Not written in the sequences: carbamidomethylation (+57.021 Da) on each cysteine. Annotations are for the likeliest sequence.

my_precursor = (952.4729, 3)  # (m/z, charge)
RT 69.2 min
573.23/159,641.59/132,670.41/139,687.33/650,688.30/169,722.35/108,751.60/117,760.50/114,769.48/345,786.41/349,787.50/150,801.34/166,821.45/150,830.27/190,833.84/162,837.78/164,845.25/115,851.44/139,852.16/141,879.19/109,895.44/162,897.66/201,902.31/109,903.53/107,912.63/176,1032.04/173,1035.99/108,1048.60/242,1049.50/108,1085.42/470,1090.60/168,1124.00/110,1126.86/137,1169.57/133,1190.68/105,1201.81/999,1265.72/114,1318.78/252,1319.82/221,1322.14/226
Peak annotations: 573.23: y5, 687.33: y6, 786.41: y7, 1048.60: y9, 769.48: y14(2+), 897.66: y17(2+), 821.45: b8, 1190.68: b11, 1318.78: b13, 1085.42: b21(2+), 760.50: y14-H2O(2+), 895.44: b18-H2O(2+), 688.30: y6+i, 1049.50: y9+i, 1319.82: b13+i
ID: LTYSIVGSQIQGAPASSFVYVNPEDGR, fairly high, 90%
Elemental formula: C127H195N33O42; Calculated monoisotopic mass: 2854.4137 Da; Explained intensity: 46%; Bonds covered: 8 of 26; Measured neutral mass: 2854.397 Da

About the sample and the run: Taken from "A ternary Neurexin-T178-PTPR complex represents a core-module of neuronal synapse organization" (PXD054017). The study's record names Mus musculus and Rattus norvegicus. Conditions of this sample: material: brain membrane fraction; treatment: affinity purification with anti-PTPRS; method: Orbitrap Elite, CID top10. Enzymatic digestion was performed using trypsin. Method used for fragmentation: CID. MS2 resolution: low (0.5 m/z tolerance).